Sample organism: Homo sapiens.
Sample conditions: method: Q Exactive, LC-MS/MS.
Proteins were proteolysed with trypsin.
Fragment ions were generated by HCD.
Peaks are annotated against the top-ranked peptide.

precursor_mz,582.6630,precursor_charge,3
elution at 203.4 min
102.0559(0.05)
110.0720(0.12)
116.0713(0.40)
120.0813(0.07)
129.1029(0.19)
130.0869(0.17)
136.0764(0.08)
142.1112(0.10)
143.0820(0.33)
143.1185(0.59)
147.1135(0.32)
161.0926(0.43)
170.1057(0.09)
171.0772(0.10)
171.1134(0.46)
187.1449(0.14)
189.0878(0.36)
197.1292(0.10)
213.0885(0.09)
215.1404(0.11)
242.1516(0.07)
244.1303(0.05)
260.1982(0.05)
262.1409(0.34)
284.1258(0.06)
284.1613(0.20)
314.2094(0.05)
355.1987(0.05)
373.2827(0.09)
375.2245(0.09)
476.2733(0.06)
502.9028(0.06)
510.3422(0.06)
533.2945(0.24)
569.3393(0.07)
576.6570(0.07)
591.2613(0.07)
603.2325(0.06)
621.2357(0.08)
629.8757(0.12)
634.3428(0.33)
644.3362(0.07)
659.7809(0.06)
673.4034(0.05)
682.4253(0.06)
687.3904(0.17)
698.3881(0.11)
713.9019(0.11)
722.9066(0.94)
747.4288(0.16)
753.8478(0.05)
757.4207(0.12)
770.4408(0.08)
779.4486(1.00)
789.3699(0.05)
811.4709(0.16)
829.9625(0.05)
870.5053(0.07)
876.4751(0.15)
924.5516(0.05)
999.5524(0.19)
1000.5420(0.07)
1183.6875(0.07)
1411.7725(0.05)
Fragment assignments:
- y1+ +K, 147.1135
- y2+ +D, 262.1409
- y3+ +I, 375.2245
- y4+ +T, 476.2733
- y5+ +G, 533.2945
- y6+ +T, 634.3428
- y7+ +L, 747.4288
- y8+ +E, 876.4751
- y11++ +RLL, 629.8757
- y12++ +D, 687.3904
- y13++ +A, 722.9066
- y14++ +L, 779.4486
- b2+ +ST, 189.0878
- b6+, 644.3362
- b7+ +L, 757.4207
- b8+ +L, 870.5053
- b9+ +E, 999.5524
- y1-H2O+, 129.1029
- y1-NH3+, 130.0869
- y2-H2O+, 244.1303
- y13-H2O++, 713.9019
- y14-H2O++, 770.4408
- b2-H2O+, 171.0772
- b3-H2O+, 284.1613
- b4-H2O+, 355.1987
- a2+, 161.0926
- precursor-H2O+++, 576.6570
- internal TL-CO, 187.1449
- internal TL-H2O, 197.1292
- internal TL, 215.1404
- immonium E, 102.0559
Interpretation: STLADRLLELTGTIDK, firm
Mods: none
Calculated monoisotopic mass: 1744.9571 Da
Precursor error: +5.8 ppm
Source protein: Translation factor GUF1, mitochondrial (GUF1, Q8N442)